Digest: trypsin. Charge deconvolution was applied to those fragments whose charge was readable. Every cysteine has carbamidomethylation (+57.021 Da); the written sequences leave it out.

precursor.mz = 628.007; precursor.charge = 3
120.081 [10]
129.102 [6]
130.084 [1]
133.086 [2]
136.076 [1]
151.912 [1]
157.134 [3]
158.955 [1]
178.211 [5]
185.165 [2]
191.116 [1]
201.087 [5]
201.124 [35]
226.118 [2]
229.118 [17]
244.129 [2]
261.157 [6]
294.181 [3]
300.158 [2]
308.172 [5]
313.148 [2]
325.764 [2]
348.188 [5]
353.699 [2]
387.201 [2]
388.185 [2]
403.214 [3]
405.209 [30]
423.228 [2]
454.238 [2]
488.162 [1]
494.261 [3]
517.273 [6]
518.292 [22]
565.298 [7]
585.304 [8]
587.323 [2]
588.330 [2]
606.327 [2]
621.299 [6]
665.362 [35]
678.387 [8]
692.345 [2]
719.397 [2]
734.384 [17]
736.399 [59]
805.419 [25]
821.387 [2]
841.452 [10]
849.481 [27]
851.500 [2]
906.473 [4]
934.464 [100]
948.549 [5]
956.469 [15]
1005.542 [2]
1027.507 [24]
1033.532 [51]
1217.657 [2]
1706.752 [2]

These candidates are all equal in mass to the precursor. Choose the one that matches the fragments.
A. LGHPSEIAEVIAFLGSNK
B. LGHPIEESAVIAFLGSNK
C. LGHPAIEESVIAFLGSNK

Answer: A, LGHPSEIAEVIAFLGSNK. Compare the matched b and y ions: 17 for A, 13 for B and 13 for C.

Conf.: 0.99
Matched peaks: 261.157 [y(2)] | 348.188 [y(3)] | 405.209 [y(4)] | 518.292 [y(5)] | 665.362 [y(6)] | 736.399 [y(7)] | 849.481 [y(8)] | 948.549 [y(9)] | 308.172 [b(3)] | 621.299 [b(6)] | 734.384 [b(7)] | 805.419 [b(8)] | 403.214 [b(8) 2+] | 934.464 [b(9)] | 1033.532 [b(10)] | 517.273 [b(10) 2+] | 1217.657 [b(12)] | 129.102 [y(1)-H2O] | 130.084 [y(1)-NH3] | 244.129 [y(2)-NH3] | 387.201 [y(4)-H2O] | 388.185 [y(4)-NH3] | 906.473 [a(9)] | 1005.542 [a(10)] | 201.087 [int(AE)] | 201.124 [int(EV-CO)] | 229.118 [int(EV)] | 120.081 [imm F]